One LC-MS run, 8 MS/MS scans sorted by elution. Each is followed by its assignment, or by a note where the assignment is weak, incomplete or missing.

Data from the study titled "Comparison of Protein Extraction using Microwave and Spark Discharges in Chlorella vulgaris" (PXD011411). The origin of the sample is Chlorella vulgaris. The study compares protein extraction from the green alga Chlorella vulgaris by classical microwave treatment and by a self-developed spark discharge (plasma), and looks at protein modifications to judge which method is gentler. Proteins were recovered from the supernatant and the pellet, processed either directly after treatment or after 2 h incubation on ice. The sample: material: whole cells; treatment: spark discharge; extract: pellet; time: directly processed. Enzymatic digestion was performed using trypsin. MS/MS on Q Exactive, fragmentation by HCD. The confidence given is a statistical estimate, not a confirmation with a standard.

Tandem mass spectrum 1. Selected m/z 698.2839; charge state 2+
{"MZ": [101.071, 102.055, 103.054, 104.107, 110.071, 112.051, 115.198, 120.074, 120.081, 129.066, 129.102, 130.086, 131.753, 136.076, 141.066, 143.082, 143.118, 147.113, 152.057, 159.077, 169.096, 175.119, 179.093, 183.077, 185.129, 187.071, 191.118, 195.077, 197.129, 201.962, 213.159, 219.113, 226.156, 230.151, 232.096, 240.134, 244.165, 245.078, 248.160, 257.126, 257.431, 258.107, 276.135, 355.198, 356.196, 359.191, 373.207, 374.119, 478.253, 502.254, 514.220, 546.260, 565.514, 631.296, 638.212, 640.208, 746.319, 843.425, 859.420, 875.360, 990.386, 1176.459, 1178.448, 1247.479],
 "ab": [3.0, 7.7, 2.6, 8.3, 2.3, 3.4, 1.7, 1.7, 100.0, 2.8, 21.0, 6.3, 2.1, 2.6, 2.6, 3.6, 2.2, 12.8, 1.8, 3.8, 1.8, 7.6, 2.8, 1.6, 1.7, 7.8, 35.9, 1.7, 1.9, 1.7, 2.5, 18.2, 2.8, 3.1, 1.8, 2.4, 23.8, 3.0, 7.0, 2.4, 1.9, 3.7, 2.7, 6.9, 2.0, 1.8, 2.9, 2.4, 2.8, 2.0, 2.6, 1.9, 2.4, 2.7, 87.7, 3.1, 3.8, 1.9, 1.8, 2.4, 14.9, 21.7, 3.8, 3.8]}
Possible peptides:
#1 FAGEDEDEEEPK picked at isotope +1 (confidence 99%)
Mods: none; Elemental formula: C58H83N13O27; Matched intensity: 63%; Source protein: Eukaryotic translation initiation factor 3 30 kDa subunit (D9Q98_008532, A0A9D4TI92)
Peaks accounted for: 101.071 is AG-28 internal; 102.055 is imm(E); 120.081 is imm(F); 129.066 is AG internal; 129.102 is y1-18; 130.086 is y1-17; 147.113 is y1; 159.077 is GE-28 internal; 187.071 is GE internal; 191.118 is a2; 219.113 is b2; 226.156 is y2-18; 244.165 is y2; 245.078 is ED internal; 258.107 is AGE internal; 276.135 is b3; 355.198 is y3-18; 373.207 is y3; 374.119 is EDE internal; 502.254 is y4; 631.296 is y5; 746.319 is y6; 875.360 is y7; 990.386 is y8; 1176.459 is y10; 1247.479 is y11

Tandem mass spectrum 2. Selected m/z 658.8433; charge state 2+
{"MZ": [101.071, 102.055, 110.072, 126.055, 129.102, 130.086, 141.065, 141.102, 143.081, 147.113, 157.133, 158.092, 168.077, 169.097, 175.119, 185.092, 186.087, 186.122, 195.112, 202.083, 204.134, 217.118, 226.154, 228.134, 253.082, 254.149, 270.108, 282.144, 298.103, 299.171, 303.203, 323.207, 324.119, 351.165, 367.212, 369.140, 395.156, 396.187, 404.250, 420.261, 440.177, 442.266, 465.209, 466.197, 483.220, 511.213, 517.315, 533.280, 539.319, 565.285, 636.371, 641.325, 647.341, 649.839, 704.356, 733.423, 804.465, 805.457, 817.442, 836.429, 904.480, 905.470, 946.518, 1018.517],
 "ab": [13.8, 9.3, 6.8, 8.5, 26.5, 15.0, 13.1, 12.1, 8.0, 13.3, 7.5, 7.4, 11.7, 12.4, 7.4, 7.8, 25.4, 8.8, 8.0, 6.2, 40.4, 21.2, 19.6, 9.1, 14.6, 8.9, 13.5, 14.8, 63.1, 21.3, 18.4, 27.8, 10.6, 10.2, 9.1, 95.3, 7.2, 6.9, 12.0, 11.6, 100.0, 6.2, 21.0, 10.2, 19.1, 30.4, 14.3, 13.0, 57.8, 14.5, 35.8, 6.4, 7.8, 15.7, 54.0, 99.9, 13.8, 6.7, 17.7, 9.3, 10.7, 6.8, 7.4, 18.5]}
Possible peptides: not identified

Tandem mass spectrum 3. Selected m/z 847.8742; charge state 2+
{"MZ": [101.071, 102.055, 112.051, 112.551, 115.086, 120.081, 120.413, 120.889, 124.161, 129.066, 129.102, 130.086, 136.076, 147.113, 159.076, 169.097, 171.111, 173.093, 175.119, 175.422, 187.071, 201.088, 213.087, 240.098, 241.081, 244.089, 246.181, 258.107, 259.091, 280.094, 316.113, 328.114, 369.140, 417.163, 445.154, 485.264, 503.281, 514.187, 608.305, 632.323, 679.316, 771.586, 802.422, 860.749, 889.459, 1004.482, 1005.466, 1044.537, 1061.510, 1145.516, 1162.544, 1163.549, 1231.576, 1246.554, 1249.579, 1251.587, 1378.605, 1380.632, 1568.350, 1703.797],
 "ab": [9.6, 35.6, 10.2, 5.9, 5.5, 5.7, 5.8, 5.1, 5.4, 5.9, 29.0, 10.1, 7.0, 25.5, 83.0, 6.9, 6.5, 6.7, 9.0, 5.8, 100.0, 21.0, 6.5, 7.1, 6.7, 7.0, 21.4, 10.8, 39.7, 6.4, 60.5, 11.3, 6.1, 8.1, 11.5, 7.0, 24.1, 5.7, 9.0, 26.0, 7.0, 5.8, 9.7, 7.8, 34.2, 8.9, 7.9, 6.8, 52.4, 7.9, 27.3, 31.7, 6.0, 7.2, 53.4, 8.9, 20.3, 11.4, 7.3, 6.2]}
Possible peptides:
#1 DAEESTGDSGLEQEVK picked at isotope +1 (confidence 99%)
Mods: none; Elemental formula: C67H108N18O33; Matched intensity: 77%; Source protein: VWFA domain-containing protein (D9Q98_008739, A0A9D4TIL6)
Peaks accounted for: 101.071 is imm(Q); 102.055 is imm(E); 129.102 is y1-18; 130.086 is y1-17; 147.113 is y1; 159.076 is a2; 171.111 is GL internal; 173.093 is AE-28 internal; 187.071 is b2; 201.088 is AE internal; 240.098 is EQ-18 internal; 241.081 is EE-18 internal; 246.181 is y2; 258.107 is EQ internal; 259.091 is EE internal; 316.113 is b3; 417.163 is a4; 445.154 is b4; 485.264 is y4-18; 503.281 is y4; 632.323 is y5; 802.422 is y7; 889.459 is y8; 1004.482 is y9; 1061.510 is y10; 1145.516 is y11-17; 1162.544 is y11; 1163.549 is y11 M+1; 1231.576 is y12-18; 1249.579 is y12

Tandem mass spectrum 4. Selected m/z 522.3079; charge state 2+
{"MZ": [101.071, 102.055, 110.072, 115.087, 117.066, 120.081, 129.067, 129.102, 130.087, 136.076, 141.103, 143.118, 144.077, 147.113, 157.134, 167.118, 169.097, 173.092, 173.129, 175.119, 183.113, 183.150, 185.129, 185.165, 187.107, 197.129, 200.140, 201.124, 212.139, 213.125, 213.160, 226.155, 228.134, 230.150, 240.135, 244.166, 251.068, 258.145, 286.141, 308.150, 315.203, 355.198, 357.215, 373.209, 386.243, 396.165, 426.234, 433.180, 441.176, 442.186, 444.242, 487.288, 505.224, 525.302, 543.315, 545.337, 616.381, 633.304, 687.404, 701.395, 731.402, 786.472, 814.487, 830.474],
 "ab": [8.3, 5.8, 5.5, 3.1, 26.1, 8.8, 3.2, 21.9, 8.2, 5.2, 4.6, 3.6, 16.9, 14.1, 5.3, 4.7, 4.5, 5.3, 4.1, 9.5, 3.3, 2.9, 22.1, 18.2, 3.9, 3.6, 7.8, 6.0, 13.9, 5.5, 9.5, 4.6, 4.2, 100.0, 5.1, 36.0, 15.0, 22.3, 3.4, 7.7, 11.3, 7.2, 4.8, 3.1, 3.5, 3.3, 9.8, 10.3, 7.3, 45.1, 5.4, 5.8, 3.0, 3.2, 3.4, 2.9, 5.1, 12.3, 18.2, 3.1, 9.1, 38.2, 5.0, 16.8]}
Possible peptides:
#1 [+57.0215]-SIVSLTAAPK (confidence 70%)
Peaks accounted for: 117.066 is a1; 129.102 is y1-18; 130.087 is y1-17; 141.103 is AP-28 internal; 147.113 is y1; 169.097 is AP internal; 173.092 is TA internal; 173.129 is SL-28 internal; 183.113 is SL-18 internal; 185.165 is IV-28 internal; 187.107 is VS internal; 201.124 is SL internal; 213.160 is IV internal; 226.155 is y2-18; 230.150 is a2; 240.135 is b2-18; 244.166 is y2; 258.145 is b2; 315.203 is y3; 357.215 is b3; 373.209 is SLTA internal; 386.243 is y4; 426.234 is b4-18; 444.242 is b4; 487.288 is y5; 687.404 is y7; 786.472 is y8

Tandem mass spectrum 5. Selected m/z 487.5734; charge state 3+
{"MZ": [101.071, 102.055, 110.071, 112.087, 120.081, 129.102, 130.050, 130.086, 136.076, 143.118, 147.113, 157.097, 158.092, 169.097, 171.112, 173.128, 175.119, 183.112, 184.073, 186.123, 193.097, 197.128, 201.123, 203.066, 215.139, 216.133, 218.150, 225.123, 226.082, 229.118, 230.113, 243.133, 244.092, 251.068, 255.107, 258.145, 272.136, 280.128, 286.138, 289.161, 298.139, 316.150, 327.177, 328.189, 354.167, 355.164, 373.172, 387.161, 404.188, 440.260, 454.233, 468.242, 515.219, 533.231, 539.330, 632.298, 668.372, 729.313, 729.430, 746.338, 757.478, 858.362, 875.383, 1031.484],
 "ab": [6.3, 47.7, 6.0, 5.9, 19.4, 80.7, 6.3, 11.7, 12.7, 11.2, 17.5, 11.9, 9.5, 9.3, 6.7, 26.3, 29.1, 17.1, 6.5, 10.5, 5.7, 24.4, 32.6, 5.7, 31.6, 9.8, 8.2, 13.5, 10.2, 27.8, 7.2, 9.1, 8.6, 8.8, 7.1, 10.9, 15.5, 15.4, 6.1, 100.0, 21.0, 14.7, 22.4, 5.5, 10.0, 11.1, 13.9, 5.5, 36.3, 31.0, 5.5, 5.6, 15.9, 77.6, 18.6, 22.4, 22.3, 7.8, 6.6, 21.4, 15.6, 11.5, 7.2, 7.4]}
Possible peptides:
#1 LDSIGVENVEDNR picked at isotope +1 (confidence 99%)
Mods: none; Elemental formula: C59H98N18O25; Matched intensity: 60%; Source protein: Fructose-bisphosphate aldolase (D9Q98_009791, A0A9D4TF04)
Peaks accounted for: 102.055 is imm(E); 112.087 is imm(R-17); 129.102 is GV-28 internal; 143.118 is IG-28 internal; 157.097 is GV internal; 158.092 is y1-17; 171.112 is IG internal; 175.119 is y1; 201.123 is a2; 203.066 is DS internal; 226.082 is EN-18 internal; 229.118 is b2; 244.092 is EN internal; 258.145 is SIG internal; 272.136 is y2-17; 286.138 is GVE internal; 289.161 is y2; 298.139 is b3-18; 316.150 is b3; 373.172 is DSIG internal; 387.161 is y3-17; 404.188 is y3; 468.242 is b5-18; 515.219 is y4-18; 533.231 is y4; 632.298 is y5; 729.313 is y6-17; 746.338 is y6; 858.362 is y7-17; 875.383 is y7

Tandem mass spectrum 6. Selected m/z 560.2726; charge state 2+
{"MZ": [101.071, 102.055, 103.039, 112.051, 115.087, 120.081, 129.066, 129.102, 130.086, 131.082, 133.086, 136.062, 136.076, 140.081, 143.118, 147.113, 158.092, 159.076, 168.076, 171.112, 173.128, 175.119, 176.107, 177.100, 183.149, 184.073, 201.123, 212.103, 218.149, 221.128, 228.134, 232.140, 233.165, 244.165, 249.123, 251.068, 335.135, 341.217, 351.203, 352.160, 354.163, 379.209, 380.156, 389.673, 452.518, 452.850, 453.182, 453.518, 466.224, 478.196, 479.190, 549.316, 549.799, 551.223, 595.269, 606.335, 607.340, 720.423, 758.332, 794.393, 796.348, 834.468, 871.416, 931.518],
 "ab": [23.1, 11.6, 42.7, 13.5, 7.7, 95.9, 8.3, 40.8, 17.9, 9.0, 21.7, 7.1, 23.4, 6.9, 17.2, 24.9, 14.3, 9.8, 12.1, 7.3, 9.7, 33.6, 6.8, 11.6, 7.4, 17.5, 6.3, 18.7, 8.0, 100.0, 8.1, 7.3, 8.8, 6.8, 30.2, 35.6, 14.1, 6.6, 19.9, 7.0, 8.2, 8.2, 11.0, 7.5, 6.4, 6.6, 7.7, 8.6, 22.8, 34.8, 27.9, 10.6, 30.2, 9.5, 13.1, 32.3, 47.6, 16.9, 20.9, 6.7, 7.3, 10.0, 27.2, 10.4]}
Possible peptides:
#1 TFLYEN[+0.9840]GFK (confidence 99%)
Mods: deamidation on N6; Elemental formula: C54H74N10O16; Matched intensity: 38%; Source protein: NodB homology domain-containing protein (D9Q98_009940, A0A9D4YSN3)
Peaks accounted for: 102.055 is imm(E); 120.081 is imm(F); 129.102 is y1-18; 130.086 is y1-17; 136.076 is imm(Y); 147.113 is y1; 221.128 is a2; 249.123 is b2; 351.203 is y3; 466.224 is y4; 595.269 is y5; 758.332 is y6; 871.416 is y7

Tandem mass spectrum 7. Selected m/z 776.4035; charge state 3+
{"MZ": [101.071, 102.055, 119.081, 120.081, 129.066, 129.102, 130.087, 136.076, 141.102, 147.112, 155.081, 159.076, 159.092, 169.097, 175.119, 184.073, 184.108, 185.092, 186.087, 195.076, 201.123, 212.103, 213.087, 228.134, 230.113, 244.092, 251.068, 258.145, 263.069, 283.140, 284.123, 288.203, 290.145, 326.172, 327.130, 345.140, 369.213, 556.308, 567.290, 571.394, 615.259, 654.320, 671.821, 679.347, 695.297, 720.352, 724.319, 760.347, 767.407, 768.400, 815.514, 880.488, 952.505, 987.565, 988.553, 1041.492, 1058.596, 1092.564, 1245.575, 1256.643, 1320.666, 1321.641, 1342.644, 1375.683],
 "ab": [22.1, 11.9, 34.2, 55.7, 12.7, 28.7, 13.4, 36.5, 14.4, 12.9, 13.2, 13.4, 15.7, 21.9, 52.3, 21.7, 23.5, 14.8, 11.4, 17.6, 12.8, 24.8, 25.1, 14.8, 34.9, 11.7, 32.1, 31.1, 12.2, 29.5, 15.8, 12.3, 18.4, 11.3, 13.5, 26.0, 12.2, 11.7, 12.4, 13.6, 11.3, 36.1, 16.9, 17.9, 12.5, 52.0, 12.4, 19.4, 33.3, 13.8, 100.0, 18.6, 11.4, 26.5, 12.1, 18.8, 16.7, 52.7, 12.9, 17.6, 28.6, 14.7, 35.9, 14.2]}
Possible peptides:
#1 SGLVQAPEGLPAN[+0.9840]PDILSSSAFR (confidence 75%)
#2 SGLVQAPEGLPANPDILSSSAFR picked at isotope +1 (confidence 15%)
Deamidation and a 13C precursor both add about 1 Da.
Source protein: PPIase cyclophilin-type domain-containing protein (D9Q98_002281, A0A9D4TW85)
Peaks accounted for, assuming the first: 101.071 is imm(Q); 102.055 is imm(E); 120.081 is imm(F); 175.119 is y1; 258.145 is b3; 284.123 is PEG internal; 326.172 is PDI internal; 556.308 is b6; 567.290 is y5; 654.320 is y6; 767.407 is y7; 880.488 is y8; 952.505 is b10; 1092.564 is y10; 1375.683 is y13

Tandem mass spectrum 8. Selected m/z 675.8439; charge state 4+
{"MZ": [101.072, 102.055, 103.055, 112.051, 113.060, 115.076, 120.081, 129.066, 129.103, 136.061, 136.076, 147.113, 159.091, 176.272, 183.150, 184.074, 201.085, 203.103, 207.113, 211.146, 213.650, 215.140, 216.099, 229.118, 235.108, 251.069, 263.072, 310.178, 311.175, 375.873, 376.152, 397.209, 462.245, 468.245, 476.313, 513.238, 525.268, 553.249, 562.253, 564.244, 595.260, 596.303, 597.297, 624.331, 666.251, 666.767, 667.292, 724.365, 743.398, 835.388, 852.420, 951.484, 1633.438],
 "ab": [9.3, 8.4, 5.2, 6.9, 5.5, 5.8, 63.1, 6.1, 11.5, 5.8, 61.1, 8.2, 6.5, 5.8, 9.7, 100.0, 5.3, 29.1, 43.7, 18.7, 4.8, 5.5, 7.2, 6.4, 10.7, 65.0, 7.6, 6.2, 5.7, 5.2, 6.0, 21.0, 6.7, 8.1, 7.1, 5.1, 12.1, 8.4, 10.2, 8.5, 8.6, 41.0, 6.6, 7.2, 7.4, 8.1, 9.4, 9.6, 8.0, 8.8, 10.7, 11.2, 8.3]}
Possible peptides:
#1 AYPLADAQLTNTIM[+15.9949]DIVQQATNYK picked at isotope +2 (confidence 85%)
Mods: oxidation on M14; Elemental formula: C118H188N30O40S; Matched intensity: 36%; Source protein: Ribosomal protein eL8/eL30/eS12/Gadd45 domain-containing protein (D9Q98_000142, A0A9D4Z0V4)
Peaks accounted for: 101.072 is imm(Q); 129.103 is y1-18; 136.076 is imm(Y); 147.113 is y1; 207.113 is a2; 235.108 is b2; 310.178 is y2; 376.152 is IM[+15.9949]D internal; 397.209 is PLAD internal; 468.245 is PLADA internal; 525.268 is y4; 596.303 is y5; 724.365 is y6; 835.388 is y7-17; 852.420 is y7; 951.484 is y8